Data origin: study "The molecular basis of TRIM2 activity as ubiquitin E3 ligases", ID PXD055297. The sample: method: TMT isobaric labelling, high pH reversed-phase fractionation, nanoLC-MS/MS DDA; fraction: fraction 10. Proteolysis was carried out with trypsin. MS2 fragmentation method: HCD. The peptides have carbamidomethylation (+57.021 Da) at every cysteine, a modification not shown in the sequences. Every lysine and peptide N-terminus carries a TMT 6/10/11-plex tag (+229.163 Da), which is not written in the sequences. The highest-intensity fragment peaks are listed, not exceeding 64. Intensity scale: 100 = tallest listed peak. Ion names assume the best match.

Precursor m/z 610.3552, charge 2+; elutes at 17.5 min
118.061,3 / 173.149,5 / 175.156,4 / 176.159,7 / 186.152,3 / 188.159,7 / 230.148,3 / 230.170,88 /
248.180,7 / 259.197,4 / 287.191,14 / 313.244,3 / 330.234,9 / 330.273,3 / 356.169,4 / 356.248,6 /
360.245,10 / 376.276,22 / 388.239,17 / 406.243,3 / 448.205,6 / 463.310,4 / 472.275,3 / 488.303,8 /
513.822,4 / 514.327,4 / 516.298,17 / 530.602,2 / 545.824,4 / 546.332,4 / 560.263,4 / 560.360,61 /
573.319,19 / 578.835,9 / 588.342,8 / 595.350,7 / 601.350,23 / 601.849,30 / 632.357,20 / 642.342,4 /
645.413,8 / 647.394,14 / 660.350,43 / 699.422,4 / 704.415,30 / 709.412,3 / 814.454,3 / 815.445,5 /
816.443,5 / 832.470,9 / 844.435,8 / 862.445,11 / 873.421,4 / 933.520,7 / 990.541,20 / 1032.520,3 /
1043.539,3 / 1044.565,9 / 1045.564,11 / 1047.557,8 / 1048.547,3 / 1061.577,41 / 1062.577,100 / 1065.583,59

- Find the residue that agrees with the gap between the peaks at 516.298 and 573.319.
  Observed 57.021, residue mass 57.021, matched to glycine (G).

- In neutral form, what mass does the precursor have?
  1218.696 Da; that is (m/z − 1.00728) times 2.

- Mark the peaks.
  y1 +K 376.276 | y2 +S 463.310 | y3 +P 560.360 | y4 +S 647.394 | y5 +G 704.415 | y6 +Q 832.470 | y7 +T 933.520 | b1 +G 287.191 | b2 +T 388.239 | b3 +Q 516.298 | b4 +G 573.319 | b5 +S 660.350 | b7 +PS 844.435 | y6-H2O 814.454 | y6-NH3 815.445 | b5-H2O 642.342 | a1 259.197 | a2 360.245 | a3 488.303 | a5 632.357 | a7 816.443 | precursor-H2O(2+) 601.350 | tag ion 230.170 | precursor-H2O(2+) isotope 601.849

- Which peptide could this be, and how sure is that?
  GTQGSPSK
Estimated probability: 99%

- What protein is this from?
  Phospholipid phosphatase-related protein type 1 (PLPPR1, Q8TBJ4, Homo sapiens), residues 281 to 288 (not unique: other genes encoding it, 1).